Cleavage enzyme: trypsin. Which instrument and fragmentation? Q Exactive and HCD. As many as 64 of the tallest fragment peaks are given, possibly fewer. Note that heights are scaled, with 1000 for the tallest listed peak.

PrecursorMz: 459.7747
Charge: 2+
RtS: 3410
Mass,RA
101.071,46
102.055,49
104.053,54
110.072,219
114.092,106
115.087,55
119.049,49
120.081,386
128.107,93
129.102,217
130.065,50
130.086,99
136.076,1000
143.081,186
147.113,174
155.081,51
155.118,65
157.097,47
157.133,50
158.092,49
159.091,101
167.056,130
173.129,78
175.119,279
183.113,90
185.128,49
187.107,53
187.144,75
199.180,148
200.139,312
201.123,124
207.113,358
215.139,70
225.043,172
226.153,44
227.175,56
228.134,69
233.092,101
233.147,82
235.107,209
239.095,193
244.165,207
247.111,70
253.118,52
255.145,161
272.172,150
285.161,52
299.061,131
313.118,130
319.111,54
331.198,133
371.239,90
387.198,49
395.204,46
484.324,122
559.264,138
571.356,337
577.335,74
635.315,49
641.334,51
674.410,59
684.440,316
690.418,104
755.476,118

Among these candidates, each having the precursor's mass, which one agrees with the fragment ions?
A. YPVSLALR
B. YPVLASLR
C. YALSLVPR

C

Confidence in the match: almost certain, 99%
Annotated peaks:
mz,ion
136.076,Imm-Y
158.092,y1-NH3+
175.119,y1+
207.113,a2+
235.107,b2+
255.145,y2-NH3+
272.172,y2+
371.239,y3+
484.324,y4+
571.356,y5+
684.440,y6+
755.476,y7+